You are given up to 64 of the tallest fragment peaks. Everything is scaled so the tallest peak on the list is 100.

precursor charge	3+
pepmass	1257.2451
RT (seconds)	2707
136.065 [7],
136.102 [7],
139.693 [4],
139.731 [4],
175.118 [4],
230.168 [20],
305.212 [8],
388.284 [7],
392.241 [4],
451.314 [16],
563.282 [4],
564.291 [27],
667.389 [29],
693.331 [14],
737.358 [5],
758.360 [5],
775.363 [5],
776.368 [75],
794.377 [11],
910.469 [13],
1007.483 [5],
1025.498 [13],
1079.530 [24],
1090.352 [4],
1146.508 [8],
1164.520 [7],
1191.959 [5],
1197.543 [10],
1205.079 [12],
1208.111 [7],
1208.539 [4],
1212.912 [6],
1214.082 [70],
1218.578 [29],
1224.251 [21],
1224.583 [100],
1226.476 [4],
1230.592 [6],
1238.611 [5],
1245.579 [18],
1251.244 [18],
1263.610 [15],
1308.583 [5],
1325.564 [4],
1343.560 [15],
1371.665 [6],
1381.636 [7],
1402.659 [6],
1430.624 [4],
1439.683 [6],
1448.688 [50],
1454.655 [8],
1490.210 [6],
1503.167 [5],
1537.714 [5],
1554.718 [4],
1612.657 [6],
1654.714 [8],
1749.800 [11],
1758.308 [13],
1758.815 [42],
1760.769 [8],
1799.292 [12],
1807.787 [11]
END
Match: [TMTpro]-SGDET[Phospho]PGSEVPGDK[TMTpro]AAEEQGDDQDSEK[TMTpro]
Assignment confidence: fair
Also possible: [TMTpro]-SGDETPGS[Phospho]EVPGDK[TMTpro]AAEEQGDDQDSEK[TMTpro] - speculative
Positional isomers that this scan does not fully resolve.
Organism: Homo sapiens | Measured neutral mass: 3768.713 Da
Assignments for the leading candidate: 451.31 (y1 +K[TMTpro]), 667.39 (y3 +SE), 910.47 (y5 +QD), 1025.50 (y6 +D), 1197.54 (y8 +GD), 1454.66 (y10 +EQ), 1654.71 (y12 +AE), 1079.53 (y14++ +K[TMTpro]A), 1214.08 (y17++ +PGD), 1263.61 (y18++ +V), 1371.67 (y20++ +SE), 1448.69 (y22++ +PG), 392.24 (b1 +[TMTpro]-S), 564.29 (b3 +GD), 693.33 (b4 +E), 1343.56 (b10), 1612.66 (b13 +PGD), 1430.62 (b22++), 1007.48 (y6-H2O), 1308.58 (y9-NH3), 1205.08 (y17-H2O++), 1439.68 (y22-H2O++), 1490.21 (y23-H3PO4++), 1554.72 (y24-H3PO4++), 776.37 (b5-H3PO4), 1146.51 (b9-H3PO4), 1226.48 (b9-H2O), 1245.58 (b10-H3PO4), 1381.64 (b22-H3PO4++), 1503.17 (b24-H3PO4++), 1224.58 (p-H3PO4+++), 1251.24 (p-H2O+++), 305.21 (tag ion)

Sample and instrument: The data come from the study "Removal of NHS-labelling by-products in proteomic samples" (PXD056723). The study's record names Homo sapiens and Bos taurus. Recorded for this sample: strain: Expi293; material: cell line tryptic peptides; treatment: pooled quench conditions; extract: phosphopeptide enriched (Zr IMAC); pooled channels: Tris, hydroxylamine, methylamine quench. Protease for the digest: trypsin. Mass spectrometer Orbitrap Ascend, fragmentation HCD.